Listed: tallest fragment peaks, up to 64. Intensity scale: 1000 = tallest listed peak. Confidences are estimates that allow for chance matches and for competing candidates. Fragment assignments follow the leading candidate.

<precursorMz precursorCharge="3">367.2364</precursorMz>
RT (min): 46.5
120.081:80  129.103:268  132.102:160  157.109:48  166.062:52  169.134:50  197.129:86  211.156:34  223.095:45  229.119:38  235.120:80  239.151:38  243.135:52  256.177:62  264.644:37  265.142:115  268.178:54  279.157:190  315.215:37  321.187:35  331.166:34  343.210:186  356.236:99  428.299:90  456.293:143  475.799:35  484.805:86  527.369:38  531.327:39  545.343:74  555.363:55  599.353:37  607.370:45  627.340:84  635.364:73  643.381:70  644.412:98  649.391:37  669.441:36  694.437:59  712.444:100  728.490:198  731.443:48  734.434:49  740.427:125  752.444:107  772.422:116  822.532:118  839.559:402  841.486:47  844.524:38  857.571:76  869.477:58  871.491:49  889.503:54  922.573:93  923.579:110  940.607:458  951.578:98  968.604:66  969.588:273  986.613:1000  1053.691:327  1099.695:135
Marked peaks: y1+ +L at 132.10, y4+ +RKE at 545.34, y5+ +V at 644.41, y7+ +SL at 844.52, b2+ +RV at 256.18, b3+ +S at 343.21, b4+ +L at 456.29, b5+ +V at 555.36, b6++ +R at 356.24, b7+ +K at 839.56, b8+ +E at 968.60, b8++ at 484.81, y2-H2O+ at 243.14, b2-NH3+ at 239.15, b2-NH3++ at 120.08, b6-NH3+ at 694.44, b7-NH3+ at 822.53, b8-NH3+ at 951.58, b8-H2O++ at 475.80, a3+ at 315.22, a4+ at 428.30, a5+ at 527.37, a8+ at 940.61, p+ at 1099.70
Putative peptide: RVSLVRKEL
Conf.: 99%
Mods: none
Monoisotopic mass: 1098.6873 Da
Explained intensity: 38%
From protein: Regulation of nuclear pre-mRNA domain-containing protein 1A (RPRD1A, Q96P16)
Residues: 271-279
Measured neutral mass: 1098.687 Da

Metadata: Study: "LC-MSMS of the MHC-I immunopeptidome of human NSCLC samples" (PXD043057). The material is from Homo sapiens. Conditions of this sample: material: lung tumor tissue; clinical group: non-small cell lung carcinoma; extract: MHC class I immunoprecipitation (W6/32), eluted peptides. Proteolytic digestion was not part of the sample preparation. The experiment used orbitrap as its mass spectrometer.